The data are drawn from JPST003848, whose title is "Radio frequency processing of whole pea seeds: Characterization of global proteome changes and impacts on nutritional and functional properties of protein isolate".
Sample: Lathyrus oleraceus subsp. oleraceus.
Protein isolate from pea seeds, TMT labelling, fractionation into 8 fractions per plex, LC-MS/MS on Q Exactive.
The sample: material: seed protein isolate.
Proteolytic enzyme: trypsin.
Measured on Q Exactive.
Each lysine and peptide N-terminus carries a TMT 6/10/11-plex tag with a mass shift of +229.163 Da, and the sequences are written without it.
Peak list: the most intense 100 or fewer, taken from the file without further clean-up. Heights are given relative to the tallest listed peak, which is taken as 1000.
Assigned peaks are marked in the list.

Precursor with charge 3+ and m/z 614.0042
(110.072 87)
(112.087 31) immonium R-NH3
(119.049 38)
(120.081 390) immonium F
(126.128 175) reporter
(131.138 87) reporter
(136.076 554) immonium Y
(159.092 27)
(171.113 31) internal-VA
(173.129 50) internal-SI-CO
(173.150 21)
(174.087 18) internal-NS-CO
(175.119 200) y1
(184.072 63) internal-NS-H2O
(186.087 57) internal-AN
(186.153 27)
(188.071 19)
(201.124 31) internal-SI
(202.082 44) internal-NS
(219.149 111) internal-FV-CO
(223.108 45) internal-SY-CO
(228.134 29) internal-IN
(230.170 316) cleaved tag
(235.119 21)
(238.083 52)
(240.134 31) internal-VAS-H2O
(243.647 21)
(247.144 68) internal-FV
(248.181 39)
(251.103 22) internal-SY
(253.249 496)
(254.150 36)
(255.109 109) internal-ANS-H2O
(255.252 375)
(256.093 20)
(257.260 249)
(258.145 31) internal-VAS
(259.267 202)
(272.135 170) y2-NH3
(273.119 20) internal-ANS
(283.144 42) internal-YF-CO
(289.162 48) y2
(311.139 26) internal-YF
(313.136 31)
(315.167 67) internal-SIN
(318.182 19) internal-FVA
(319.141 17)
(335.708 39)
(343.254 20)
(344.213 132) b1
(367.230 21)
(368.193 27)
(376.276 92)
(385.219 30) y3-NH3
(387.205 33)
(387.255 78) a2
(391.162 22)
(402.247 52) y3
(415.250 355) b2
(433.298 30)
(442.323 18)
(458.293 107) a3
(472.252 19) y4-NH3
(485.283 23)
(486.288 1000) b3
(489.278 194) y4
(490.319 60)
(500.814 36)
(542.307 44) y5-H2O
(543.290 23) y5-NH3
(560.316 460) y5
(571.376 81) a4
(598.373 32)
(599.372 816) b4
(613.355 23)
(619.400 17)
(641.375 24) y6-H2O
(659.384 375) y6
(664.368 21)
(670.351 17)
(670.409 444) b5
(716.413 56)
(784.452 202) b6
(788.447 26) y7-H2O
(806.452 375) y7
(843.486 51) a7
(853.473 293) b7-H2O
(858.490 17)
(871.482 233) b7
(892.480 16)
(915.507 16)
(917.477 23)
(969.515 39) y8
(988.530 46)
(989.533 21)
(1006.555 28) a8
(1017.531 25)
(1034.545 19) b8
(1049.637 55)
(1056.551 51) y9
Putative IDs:
  NAAIANSYFVASINR 0.99
Elemental formula: C79[13C]4H131N22[15N]O24 | Theoretical neutral mass: 1838.9842 Da | Share of listed intensity explained: 77% | Cleavages seen: 14 of 14 | From protein: Beta-ureidopropionase (KIW84_072598, A0A9D4VLE3) | Organism: Pisum sativum | Neutral mass: 1838.991 Da | Order not fixed by the main ion series: none